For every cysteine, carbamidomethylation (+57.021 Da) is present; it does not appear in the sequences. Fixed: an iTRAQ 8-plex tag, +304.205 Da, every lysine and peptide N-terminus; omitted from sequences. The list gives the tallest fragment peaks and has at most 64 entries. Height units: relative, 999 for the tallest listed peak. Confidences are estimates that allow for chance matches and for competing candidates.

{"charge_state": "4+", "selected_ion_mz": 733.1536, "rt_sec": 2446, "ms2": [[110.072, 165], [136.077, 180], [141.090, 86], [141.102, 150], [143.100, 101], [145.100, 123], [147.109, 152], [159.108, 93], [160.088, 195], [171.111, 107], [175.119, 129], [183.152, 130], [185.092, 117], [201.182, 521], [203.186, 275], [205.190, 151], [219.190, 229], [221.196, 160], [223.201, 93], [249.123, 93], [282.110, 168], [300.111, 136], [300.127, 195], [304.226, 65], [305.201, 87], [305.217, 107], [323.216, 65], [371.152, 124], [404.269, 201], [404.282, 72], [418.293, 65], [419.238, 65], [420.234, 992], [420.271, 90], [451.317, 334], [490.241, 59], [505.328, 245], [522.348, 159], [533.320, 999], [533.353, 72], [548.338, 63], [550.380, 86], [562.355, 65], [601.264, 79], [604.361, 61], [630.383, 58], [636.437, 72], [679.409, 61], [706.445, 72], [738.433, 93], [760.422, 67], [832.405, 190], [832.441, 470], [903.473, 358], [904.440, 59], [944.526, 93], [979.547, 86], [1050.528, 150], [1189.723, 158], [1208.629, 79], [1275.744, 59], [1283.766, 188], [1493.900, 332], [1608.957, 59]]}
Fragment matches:
* 533.320 = b(2)
* 420.234 = b(1)
* 832.441 = b(5)
* 903.473 = b(6)
* 451.317 = y(1)
* 1493.900 = y(8)
* 505.328 = a(2)
* 1283.766 = y(6)
* 1050.528 = b(7)
* 371.152 = int PSDA
* 185.092 = int PS
* 171.111 = int GL
* 249.123 = int FT
* 944.526 = int PLGDKE
* 550.380 = y(2)
* 1208.629 = b(9)
* 533.353 = y(2)-NH3
* 1608.957 = y(9)
* 630.383 = b(3)
Match: DIPSDAFTGLDPLGDKEVK (99%)
Modifications: only the fixed ones
Elemental formula: C110[13C]21H213N30[15N]3O41
Precursor error: -12.3 ppm
Bond coverage: 12 of 18
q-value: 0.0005
Protein match: Disabled homolog 2 (Dab2, P98078)
Protein positions: 629-647
Order taken from the database: S4-D5, T8-G9, P12-L13, G14-E17

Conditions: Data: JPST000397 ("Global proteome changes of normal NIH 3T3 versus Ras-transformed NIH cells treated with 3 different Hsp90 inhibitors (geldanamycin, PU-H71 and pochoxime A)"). The sample originates from Mus musculus. Experimental condition: material: cultured fibroblast cells; time: 24 h treatment; medium: DMEM with 10% fetal bovine serum; mixed in run: normal NIH-3T3 and Ras-transformed NIH-3T3 cells treated with vehicle (DMSO), geldanamycin, PU-H71 or pochoxime A. Cleaved with trypsin. Spectra were acquired on TripleTOF 5600.